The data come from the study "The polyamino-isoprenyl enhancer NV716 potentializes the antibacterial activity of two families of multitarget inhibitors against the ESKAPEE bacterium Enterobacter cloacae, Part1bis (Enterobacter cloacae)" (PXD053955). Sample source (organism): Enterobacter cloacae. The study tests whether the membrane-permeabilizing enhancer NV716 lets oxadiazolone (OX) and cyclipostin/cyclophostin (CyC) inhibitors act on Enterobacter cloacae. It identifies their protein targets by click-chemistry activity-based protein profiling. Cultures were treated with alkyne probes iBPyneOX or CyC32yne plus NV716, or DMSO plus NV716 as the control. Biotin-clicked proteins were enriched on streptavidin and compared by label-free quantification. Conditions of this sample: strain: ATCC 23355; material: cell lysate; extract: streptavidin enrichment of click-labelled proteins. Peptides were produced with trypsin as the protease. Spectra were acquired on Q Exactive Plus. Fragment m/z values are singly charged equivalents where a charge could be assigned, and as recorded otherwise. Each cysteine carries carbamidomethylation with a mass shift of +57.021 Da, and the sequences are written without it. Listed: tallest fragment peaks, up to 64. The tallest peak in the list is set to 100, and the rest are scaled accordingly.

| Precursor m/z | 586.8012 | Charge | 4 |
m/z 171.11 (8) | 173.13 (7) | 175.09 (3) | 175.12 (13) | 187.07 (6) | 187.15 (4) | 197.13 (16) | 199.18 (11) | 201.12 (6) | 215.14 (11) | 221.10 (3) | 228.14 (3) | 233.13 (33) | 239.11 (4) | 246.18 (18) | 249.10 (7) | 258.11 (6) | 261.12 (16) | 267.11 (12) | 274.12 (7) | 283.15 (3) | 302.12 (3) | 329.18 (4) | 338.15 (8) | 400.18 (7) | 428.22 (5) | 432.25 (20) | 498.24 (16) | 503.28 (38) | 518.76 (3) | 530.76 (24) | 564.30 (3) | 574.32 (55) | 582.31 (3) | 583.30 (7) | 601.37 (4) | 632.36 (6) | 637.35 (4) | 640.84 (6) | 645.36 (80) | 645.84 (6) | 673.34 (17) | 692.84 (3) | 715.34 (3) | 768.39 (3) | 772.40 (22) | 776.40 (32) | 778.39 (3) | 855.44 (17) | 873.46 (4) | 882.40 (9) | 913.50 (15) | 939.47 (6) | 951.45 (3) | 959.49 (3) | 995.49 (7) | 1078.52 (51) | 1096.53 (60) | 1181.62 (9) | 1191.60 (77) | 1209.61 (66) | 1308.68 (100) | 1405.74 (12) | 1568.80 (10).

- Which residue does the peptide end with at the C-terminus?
  It is lysine (K).

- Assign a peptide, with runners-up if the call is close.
  EHALFM(ox)HLTLVPYMAAAGEVK [99%]

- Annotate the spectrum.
  1308.68 = b(11) | 645.36 = y(7) | 1191.60 = b(10)-H2O | 1209.61 = b(10) | 1096.53 = b(9) | 574.32 = y(6) | 1078.52 = b(9)-H2O | 503.28 = y(5) | 233.13 = internal-PY-CO | 776.40 = y(8) | 432.25 = y(4) | 246.18 = y(2) | 261.12 = internal-PY | 197.13 = internal-VP | 498.24 = b(8)^2 | 267.11 = b(2) | 1405.74 = b(12) | 215.14 = internal-LT | 1568.80 = b(13) | 1181.62 = a(10) | 882.40 = b(7) | 338.15 = b(3) | 995.49 = b(8) | 249.10 = b(2)-H2O | 258.11 = internal-AGE | 939.47 = y(9) | 645.84 = b(11)-H2O^2 | 187.07 = internal-GE | 239.11 = a(2) | 187.15 = internal-LT-CO | 582.31 = precursor-H2O^4 | 518.76 = y(10)^2

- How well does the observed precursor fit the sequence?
  The calculated value is m/z 586.8012, and the resulting error is +0.1 ppm.

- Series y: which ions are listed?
  y2, y4, y5, y6, y7, y8, y9 and y10.